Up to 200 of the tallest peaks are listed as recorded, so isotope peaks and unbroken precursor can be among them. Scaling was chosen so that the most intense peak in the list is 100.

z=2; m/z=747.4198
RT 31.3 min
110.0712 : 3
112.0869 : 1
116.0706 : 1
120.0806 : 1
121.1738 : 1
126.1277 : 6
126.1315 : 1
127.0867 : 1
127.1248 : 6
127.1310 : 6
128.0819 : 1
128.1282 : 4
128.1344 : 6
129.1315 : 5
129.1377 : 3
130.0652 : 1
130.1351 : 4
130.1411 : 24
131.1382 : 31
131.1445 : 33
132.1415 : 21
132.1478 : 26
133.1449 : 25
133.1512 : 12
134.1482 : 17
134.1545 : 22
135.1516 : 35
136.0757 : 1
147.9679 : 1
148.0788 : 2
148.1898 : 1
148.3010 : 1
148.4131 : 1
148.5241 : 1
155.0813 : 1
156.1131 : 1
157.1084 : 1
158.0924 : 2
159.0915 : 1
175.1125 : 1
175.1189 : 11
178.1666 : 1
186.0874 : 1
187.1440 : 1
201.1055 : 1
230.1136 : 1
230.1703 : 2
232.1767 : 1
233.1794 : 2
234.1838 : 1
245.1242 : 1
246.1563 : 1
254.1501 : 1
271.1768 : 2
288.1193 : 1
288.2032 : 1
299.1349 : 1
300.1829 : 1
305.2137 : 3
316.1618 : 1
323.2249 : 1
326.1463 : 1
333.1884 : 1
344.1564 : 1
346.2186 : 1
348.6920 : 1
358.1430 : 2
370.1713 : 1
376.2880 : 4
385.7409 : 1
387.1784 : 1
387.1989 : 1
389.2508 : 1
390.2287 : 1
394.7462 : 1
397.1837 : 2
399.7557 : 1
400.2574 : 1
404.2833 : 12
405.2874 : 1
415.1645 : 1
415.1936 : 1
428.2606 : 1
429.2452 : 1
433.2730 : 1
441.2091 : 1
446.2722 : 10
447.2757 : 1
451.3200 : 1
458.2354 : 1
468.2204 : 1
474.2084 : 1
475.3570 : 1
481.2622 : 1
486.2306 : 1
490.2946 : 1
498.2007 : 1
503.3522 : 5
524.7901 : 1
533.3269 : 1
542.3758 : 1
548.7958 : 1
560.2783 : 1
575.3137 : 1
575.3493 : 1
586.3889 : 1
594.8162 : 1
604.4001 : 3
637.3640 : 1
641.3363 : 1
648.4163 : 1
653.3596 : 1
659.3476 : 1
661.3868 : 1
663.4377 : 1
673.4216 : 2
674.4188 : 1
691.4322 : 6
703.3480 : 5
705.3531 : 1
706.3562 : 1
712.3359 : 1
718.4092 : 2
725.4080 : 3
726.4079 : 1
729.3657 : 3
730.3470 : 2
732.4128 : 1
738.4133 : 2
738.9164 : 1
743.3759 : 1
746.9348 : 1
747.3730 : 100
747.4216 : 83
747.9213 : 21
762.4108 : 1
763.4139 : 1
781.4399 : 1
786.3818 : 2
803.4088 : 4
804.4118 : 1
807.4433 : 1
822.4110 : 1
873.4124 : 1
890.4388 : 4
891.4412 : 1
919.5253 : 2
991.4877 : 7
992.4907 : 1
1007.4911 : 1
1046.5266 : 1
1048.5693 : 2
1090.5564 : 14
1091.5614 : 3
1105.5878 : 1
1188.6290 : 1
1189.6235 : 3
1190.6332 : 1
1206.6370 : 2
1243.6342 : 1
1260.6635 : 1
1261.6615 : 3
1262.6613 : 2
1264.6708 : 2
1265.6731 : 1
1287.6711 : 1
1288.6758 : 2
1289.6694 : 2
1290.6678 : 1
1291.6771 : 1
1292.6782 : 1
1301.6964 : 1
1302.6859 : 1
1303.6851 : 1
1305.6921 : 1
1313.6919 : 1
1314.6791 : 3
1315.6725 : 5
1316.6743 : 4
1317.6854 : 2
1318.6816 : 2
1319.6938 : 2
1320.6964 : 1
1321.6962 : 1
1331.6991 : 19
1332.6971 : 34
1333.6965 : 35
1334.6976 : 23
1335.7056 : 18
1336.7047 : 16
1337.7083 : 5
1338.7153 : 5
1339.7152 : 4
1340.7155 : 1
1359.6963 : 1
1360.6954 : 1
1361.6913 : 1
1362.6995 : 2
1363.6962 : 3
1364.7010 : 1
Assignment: (tmtpro)-VVTSPMEGTIR
Confidence: very high, 99%
Formula: C58[13C]7H113N15[15N]2O20S
Calculated monoisotopic mass: 1492.8244 Da
Intensity explained: 57%
Bond coverage: 9 of 10
Peptide ends: one end was not made by the enzyme
Residues the ladder does not order: P5-M6
Fragment ions: 112.0869 imm. R-NH3 | 126.1277 tag reporter | 126.1315 tag reporter | 127.1248 tag reporter | 127.1310 tag reporter | 128.1282 tag reporter | 128.1344 tag reporter | 129.1315 tag reporter | 129.1377 tag reporter | 130.1351 tag reporter | 130.1411 tag reporter | 131.1382 tag reporter | 131.1445 tag reporter | 132.1415 tag reporter | 132.1478 tag reporter | 133.1449 tag reporter | 133.1512 tag reporter | 134.1482 tag reporter | 134.1545 tag reporter | 135.1516 tag reporter | 157.1084 y1-H2O | 158.0924 y1-NH3 | 175.1189 y1 | 271.1768 y2-NH3 | 288.1193 internal EGT | 288.2032 y2 | 305.2137 intact tag | 358.1430 internal PME | 376.2880 a1 | 389.2508 y3 | 404.2833 b1 | 405.2874 b1 isotope | 415.1645 internal PMEG | 428.2606 y4-H2O | 429.2452 y4-NH3 | 446.2722 y4 | 447.2757 y4 isotope | 475.3570 a2 | 503.3522 b2 | 575.3137 y5 | 586.3889 b3-H2O | 604.4001 b3 | 663.4377 a4 | 673.4216 b4-H2O | 674.4188 b4-H2O isotope | 691.4322 b4 | 738.4133 parent-H2O++ | 738.9164 parent-H2O++ isotope | 747.4216 parent++ | 747.9213 parent++ isotope | 786.3818 y7-NH3 | 803.4088 y7 | 804.4118 y7 isotope | 873.4124 y8-NH3 | 890.4388 y8 | 891.4412 y8 isotope | 919.5253 b6 | 991.4877 y9 | 992.4907 y9 isotope | 1048.5693 b7 | 1090.5564 y10 | 1091.5614 y10 isotope | 1105.5878 b8 | 1188.6290 b9-H2O | 1206.6370 b9

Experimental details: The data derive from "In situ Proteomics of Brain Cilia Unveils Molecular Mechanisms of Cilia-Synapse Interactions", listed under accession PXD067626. Organism(s): Mus musculus. Recorded for this sample: extract: streptavidin-enriched biotinylated proteins; fraction: fraction 5. Digest: trypsin. The technique used to fragment the peptides was HCD.